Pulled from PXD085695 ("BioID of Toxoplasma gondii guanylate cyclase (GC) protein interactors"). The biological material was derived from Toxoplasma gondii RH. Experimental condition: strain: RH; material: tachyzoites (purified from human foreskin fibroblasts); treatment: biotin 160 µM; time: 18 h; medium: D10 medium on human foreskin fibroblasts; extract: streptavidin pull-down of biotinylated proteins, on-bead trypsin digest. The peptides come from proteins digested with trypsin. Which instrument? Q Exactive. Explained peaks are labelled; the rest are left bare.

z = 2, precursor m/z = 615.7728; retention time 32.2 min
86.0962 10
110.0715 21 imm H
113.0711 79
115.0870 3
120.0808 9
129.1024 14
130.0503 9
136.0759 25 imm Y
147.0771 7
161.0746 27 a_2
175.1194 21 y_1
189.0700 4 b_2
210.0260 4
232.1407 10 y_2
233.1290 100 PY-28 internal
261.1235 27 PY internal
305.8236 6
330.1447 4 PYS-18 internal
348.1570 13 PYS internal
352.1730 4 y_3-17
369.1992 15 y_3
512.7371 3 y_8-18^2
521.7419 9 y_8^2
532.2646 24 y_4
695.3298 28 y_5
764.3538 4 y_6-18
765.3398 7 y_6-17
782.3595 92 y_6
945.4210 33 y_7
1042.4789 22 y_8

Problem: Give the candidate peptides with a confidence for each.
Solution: GMPYSYYHGR
ID confidence: 99%
Competing matches: none

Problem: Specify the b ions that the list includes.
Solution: b2.